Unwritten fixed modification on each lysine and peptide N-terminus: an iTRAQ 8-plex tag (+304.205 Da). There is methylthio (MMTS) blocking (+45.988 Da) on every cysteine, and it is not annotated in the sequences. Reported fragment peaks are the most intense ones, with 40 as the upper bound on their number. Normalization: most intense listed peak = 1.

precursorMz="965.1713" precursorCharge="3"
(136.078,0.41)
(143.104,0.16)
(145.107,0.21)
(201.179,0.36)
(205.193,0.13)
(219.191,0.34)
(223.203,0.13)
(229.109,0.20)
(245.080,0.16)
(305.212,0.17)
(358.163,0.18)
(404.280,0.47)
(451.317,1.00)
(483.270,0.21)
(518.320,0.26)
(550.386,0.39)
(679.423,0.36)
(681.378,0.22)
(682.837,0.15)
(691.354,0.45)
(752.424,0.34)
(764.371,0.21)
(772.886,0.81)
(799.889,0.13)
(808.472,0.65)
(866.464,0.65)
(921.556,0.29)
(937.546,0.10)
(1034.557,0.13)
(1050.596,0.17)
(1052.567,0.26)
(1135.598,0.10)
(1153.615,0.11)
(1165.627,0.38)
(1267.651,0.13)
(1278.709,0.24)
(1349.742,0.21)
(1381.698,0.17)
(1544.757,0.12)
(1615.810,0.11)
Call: VNYANVSTNNYALDEIEEVK, almost certain, 99%
Modifications: only the fixed ones
Molecular formula: C113[13C]14H201N31[15N]2O43
Precursor mass error: -1.6 ppm
Share of listed intensity explained: 67%
Backbone bonds with an ion: 18 of 19
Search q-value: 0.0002
Stretches of unproven order: V6-S7
What each peak is:
imm. Y	136.08
whole tag	305.21
LDE internal	358.16
b1	404.28
y1	451.32
b2	518.32
y2	550.39
y3	679.42
b3	681.38
b4	752.42
y4	808.47
b5	866.46
y5	921.56
b7-H2O	1034.56
y6	1050.60
b7	1052.57
b8-H2O	1135.60
b8	1153.62
y7	1165.63
b9	1267.65
y8	1278.71
y9	1349.74
b10	1381.70
b11	1544.76
b12	1615.81

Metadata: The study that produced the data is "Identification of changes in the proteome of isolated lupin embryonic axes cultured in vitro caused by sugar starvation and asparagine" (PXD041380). Organisms in this study: Lupinus albus and Lupinus mutabilis. Conditions of this sample: material: embryonic axes; time: 96 h in vitro culture; medium: Heller medium. Digestion of the proteins employed trypsin. Measurements were performed with Q Exactive as the instrument.